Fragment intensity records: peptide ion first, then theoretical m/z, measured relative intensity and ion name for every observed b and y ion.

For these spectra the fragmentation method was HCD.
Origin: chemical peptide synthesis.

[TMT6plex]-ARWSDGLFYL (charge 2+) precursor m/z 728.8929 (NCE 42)
[132.102] 0.068 y1
[295.165] 0.307 y2
[301.207] 0.091 b1
[423.227] 1.000 b5^2
[451.738] 0.784 b6^2
[457.308] 0.125 b2
[508.280] 0.477 b7^2
[581.814] 0.239 b8^2
[663.346] 0.011 b9^2
[730.420] 0.045 b4
[845.447] 0.477 b5
[902.468] 0.352 b6
[1015.552] 0.261 b7
[1162.621] 0.091 b8

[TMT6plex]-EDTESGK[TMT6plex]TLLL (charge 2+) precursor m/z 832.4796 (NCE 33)
[245.186] 0.010 y2
[359.213] 0.140 b1
[474.240] 0.400 b2
[575.287] 0.040 b3
[603.324] 0.160 b7^2
[653.848] 0.330 b8^2
[704.330] 0.120 b4
[710.390] 0.800 b9^2
[766.932] 1.000 b10^2
[791.362] 0.040 b5
[816.576] 0.030 y5
[848.383] 0.020 b6
[873.597] 0.050 y6
[960.629] 0.100 y7
[1089.672] 0.030 y8
[1190.719] 0.140 y9
[1305.746] 0.050 y10

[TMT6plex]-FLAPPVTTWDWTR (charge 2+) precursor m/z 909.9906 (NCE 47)
[175.119] 0.310 y1
[276.167] 0.070 y2
[377.239] 1.000 b1
[462.246] 0.390 y3
[490.323] 0.410 b2
[561.360] 0.300 b3
[577.273] 0.020 y4
[658.413] 0.010 b4
[763.352] 0.010 y5
[965.448] 0.010 y7
[1161.569] 0.010 y9
[1258.621] 0.010 y10